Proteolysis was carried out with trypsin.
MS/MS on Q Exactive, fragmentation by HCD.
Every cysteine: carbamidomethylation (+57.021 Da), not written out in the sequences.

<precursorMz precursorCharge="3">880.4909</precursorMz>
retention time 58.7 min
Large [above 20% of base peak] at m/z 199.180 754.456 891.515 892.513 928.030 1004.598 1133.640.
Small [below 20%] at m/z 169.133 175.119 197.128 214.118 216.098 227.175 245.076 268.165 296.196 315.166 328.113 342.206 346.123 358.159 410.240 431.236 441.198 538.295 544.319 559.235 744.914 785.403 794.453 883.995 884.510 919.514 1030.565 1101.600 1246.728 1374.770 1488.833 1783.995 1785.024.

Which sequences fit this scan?
  LLDETNVAPVVNQIELHPLLQQR | very strong

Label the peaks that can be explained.
y1 +R (175.119); y3 +QQ (431.236); y4 +L (544.319); y6 +PL (754.456); y7 +H (891.515); y8 +L (1004.598); y9 +E (1133.640); y10 +I (1246.728); y12 +NQ (1488.833); y12^2 (744.914); y13^2 +V (794.453); y15^2 +PV (892.513); y16^2 +A (928.030); b2 +LL (227.175); b7 (785.403); y15-NH3^2 (883.995); y16-NH3^2 (919.514); a2 (199.180); internal PV-CO (169.133); internal PV (197.128); internal NV (214.118); internal TN (216.098); internal DE (245.076); internal VAP (268.165); internal PVV (296.196); internal TNV (315.166); internal DET-H2O (328.113); internal DET (346.123); internal LDE (358.159); internal PVVN (410.240); internal PVVNQ (538.295)

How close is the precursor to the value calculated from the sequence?
From the calculated m/z, 880.4887, an error of +2.5 ppm follows.